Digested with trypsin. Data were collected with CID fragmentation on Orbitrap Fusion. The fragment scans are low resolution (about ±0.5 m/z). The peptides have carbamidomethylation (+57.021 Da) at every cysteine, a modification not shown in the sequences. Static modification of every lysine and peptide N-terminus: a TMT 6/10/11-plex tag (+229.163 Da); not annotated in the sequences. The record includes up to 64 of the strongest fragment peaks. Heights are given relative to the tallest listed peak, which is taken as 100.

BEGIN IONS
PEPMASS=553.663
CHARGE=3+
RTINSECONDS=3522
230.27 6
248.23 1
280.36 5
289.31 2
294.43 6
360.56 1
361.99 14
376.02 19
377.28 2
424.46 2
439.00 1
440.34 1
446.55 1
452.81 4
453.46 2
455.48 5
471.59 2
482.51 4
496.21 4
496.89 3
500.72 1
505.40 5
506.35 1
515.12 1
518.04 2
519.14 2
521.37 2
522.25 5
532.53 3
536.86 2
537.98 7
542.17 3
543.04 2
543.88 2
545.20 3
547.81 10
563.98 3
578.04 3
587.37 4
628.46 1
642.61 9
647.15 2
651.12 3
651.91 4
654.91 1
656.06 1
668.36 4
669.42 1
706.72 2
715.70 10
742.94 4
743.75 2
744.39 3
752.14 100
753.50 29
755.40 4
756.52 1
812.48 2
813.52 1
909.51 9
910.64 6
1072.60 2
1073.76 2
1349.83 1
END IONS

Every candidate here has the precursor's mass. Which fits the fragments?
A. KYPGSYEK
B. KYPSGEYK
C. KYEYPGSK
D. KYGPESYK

Answer: A

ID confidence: firm, 99%
Explained peaks: 505.40 (y2) | 668.36 (y3) | 755.40 (y4) | 812.48 (y5) | 909.51 (y6) | 455.48 (y6++) | 587.37 (b1) | 294.43 (b1++) | 376.02 (b2++) | 452.81 (b4++) | 496.21 (b5++) | 578.04 (b6++) | 642.61 (b7++) | 547.81 (prec-H2O+++) | 506.35 (y2 iso1) | 669.42 (y3 iso1) | 756.52 (y4 iso1) | 813.52 (y5 iso1) | 910.64 (y6 iso1)